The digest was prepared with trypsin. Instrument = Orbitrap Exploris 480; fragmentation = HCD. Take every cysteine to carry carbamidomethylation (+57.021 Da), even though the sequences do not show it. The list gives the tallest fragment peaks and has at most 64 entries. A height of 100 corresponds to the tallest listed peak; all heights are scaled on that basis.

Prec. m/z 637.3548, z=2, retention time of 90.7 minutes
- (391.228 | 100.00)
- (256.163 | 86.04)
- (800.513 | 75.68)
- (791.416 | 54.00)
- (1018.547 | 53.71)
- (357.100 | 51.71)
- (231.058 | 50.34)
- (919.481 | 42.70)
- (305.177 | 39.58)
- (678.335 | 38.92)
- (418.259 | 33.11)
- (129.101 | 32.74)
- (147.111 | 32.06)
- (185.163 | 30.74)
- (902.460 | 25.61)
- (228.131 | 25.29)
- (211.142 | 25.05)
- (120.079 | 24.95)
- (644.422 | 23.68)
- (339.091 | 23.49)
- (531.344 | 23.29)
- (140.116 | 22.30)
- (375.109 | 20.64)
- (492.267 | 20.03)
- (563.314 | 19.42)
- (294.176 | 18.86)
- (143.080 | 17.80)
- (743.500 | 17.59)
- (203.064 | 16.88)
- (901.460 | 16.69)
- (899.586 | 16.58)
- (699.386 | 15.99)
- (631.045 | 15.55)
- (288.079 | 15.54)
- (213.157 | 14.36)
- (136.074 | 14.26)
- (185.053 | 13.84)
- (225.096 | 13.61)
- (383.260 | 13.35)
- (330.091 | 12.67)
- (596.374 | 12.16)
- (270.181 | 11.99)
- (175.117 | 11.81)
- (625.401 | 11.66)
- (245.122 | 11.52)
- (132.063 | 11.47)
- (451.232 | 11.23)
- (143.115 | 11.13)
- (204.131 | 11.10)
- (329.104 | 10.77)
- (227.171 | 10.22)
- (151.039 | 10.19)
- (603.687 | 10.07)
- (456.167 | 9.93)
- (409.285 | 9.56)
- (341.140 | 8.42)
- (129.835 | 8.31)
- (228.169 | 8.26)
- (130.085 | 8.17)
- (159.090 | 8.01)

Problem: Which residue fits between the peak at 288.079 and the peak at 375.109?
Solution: A gap of 87.030 fits serine (S), residue mass 87.032.

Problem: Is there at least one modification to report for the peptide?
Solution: Modifications to report: none.

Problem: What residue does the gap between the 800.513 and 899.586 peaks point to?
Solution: Between the peaks lies a gap of 99.073, matching valine (V), for which the residue mass is 99.068.

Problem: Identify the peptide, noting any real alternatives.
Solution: DDGSVGVIILTGK
Confidence in the match: 0.99

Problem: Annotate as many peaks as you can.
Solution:
| m/z | ion |
|---|---|
| 129.101 | y1-H2O |
| 130.085 | y1-NH3 |
| 147.111 | y1 |
| 203.064 | a2 |
| 204.131 | y2 |
| 231.058 | b2 |
| 256.163 | internal VGV |
| 288.079 | b3 |
| 305.177 | y3 |
| 357.100 | b4-H2O |
| 375.109 | b4 |
| 383.260 | internal GVII |
| 418.259 | y4 |
| 456.167 | b5-H2O |
| 531.344 | y5 |
| 644.422 | y6 |
| 743.500 | y7 |
| 800.513 | y8 |
| 899.586 | y9 |